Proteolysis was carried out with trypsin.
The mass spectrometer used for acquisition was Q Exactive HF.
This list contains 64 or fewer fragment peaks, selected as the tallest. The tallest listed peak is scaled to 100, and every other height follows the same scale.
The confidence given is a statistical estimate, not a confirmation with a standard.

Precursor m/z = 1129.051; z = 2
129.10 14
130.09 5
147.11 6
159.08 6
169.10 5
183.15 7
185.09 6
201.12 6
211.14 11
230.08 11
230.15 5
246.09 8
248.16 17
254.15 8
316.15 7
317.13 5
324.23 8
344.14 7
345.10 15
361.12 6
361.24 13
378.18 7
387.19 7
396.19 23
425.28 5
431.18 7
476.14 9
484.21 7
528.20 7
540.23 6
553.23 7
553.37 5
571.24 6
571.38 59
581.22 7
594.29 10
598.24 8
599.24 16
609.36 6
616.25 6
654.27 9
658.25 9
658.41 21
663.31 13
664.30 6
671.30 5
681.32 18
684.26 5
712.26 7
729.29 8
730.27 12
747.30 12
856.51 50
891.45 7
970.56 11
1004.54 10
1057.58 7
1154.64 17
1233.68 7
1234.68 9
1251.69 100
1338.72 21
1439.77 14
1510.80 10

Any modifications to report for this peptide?
No, nothing to report.

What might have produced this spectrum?
ASLDDNMATSPPSNPTSPLLTK
Assignment confidence: 99%

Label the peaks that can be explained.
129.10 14 y1-H2O+
130.09 5 y1-NH3+
147.11 6 y1+
159.08 6 b2+
169.10 5 unassigned
183.15 7 internal-PL-CO
185.09 6 internal-SP
201.12 6 internal-SL
211.14 11 internal-PL
230.08 11 internal-DN
230.15 5 y2-H2O+
246.09 8 internal-NM
248.16 17 y2+
254.15 8 b3-H2O+
316.15 7 internal-SLD
317.13 5 internal-NMA
324.23 8 internal-PLL
344.14 7 internal-LDD
345.10 15 internal-DDN
361.12 6 internal-DNM
361.24 13 y3+
378.18 7 unassigned
387.19 7 b4+
396.19 23 internal-PPSN
425.28 5 internal-PLLT
431.18 7 internal-SLDD
476.14 9 internal-DDNM
484.21 7 b5-H2O+
528.20 7 unassigned
540.23 6 unassigned
553.23 7 unassigned
553.37 5 y5-H2O+
571.24 6 unassigned
571.38 59 y5+
581.22 7 unassigned
594.29 10 internal-PPSNPT
598.24 8 b6-H2O+
599.24 16 unassigned
609.36 6 internal-PTSPLL
616.25 6 b6+
654.27 9 unassigned
658.25 9 unassigned
658.41 21 y6+
663.31 13 unassigned
664.30 6 unassigned
671.30 5 unassigned
681.32 18 unassigned
684.26 5 unassigned
712.26 7 unassigned
729.29 8 b7-H2O+
730.27 12 b7-NH3+
747.30 12 b7+
856.51 50 y8+
891.45 7 unassigned
970.56 11 y9+
1004.54 10 unassigned
1057.58 7 y10+
1154.64 17 y11+
1233.68 7 y12-H2O+
1234.68 9 y12-H2O+ isotope
1251.69 100 y12+
1338.72 21 y13+
1439.77 14 y14+
1510.80 10 y15+

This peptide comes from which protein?
Eukaryotic translation initiation factor 4 gamma (IFM46972_02545, A0A8H3RKZ2, Aspergillus udagawae), residues 1493 to 1514 (shared; other genes: 6).

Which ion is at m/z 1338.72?
The identity of the m/z 1338.72 peak is y13+: the last 13 residues (SPPSNPTSPLLTK), charge 1+.